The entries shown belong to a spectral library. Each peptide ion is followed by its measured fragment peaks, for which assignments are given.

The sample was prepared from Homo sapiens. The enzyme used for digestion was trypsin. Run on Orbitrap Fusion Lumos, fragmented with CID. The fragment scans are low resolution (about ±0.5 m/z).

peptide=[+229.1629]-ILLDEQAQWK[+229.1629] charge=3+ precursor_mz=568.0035
200.19 4
245.16 3
281.82 3 y2++
336.95 13
343.36 3 b1+
345.81 13 y3++
373.01 10
376.37 72 y1+
377.38 3 y1+ iso1
381.35 9 y4++
407.30 18 b5++
415.87 5
445.35 2 y5++
456.40 13 b2+
462.42 6 b6-H2O++
471.44 39 b6++
498.02 7 b7-H2O++
506.97 100 b7++
515.43 4
541.46 3 a3+
550.24 20
556.52 4
561.72 3
562.43 64 y2+
563.42 4 y2+ iso1
650.02 5
655.20 3 b9-H2O++
664.06 84 b9++
673.47 5 y3-NH3+
684.55 14 b4+
690.53 27 y3+
691.48 3 y3+ iso1
744.49 3 y4-NH3+
761.57 5 y4+
813.60 10 b5+
941.65 23 b6+
942.61 4 b6+ iso1
1012.72 13 b7+
1140.78 15 b8+
1141.80 3 b8+ iso1
Est. probability: 99%